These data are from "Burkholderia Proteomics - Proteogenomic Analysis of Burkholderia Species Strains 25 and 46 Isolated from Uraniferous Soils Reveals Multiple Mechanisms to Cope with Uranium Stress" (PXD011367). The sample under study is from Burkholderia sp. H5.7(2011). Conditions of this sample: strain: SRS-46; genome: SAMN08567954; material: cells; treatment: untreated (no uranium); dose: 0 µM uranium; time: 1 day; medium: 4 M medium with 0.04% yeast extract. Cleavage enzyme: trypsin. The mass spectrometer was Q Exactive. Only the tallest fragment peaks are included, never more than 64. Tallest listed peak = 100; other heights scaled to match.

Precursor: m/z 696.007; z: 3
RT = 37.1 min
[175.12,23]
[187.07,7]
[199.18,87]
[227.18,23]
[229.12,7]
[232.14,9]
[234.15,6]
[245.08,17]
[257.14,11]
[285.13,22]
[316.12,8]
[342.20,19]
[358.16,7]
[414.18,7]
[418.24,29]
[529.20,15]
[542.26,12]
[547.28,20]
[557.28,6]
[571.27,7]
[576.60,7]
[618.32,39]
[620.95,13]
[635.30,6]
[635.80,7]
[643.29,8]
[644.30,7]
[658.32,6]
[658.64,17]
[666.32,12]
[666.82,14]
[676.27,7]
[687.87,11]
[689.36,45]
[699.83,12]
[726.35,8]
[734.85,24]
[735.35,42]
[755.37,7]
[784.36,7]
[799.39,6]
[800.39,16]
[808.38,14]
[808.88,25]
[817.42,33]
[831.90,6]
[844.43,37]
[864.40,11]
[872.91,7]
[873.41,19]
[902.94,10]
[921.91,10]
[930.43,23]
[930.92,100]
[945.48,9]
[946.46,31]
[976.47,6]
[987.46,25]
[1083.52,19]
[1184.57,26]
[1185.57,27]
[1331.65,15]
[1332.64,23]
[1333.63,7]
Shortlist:
  LLDEFHFTHEQAAESVGR (confidence 99%)
Mods: none
Molecular formula: C92H136N26O30
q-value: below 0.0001
Measured neutral mass: 2084.999 Da
Annotated peaks:
| m/z | ion |
|---|---|
| 175.12 | y(1) +R |
| 232.14 | y(2) +G |
| 418.24 | y(4) +SV |
| 547.28 | y(5) +E |
| 689.36 | y(7) +AA |
| 817.42 | y(8) +Q |
| 946.46 | y(9) +E |
| 1083.52 | y(10) +H |
| 542.26 | y(10)++ |
| 1184.57 | y(11) +T |
| 1331.65 | y(12) +F |
| 666.32 | y(12)++ |
| 808.38 | y(14)++ +FH |
| 872.91 | y(15)++ +E |
| 930.43 | y(16)++ +D |
| 658.32 | y(17)+++ +L |
| 227.18 | b(2) +LL |
| 342.20 | b(3) +D |
| 618.32 | b(5) +EF |
| 755.37 | b(6) +H |
| 635.30 | b(10)++ |
| 734.85 | b(12)++ +QA |
| 800.39 | y(8)-NH3 |
| 799.39 | y(14)-H2O++ |
| 864.40 | y(15)-NH3++ |
| 921.91 | y(16)-NH3++ |
| 199.18 | a(2) |
| 229.12 | internal LD |
| 245.08 | internal DE |
| 257.14 | internal FH-CO |
| 285.13 | internal FH |
| 358.16 | internal LDE |
| 414.18 | internal EFH |
| 529.20 | internal DEFH |
| 635.80 | b(10)++ isotope |
| 666.82 | y(12)++ isotope |
| 735.35 | b(12)++ isotope |
| 808.88 | y(14)++ isotope |
| 1185.57 | y(11) isotope |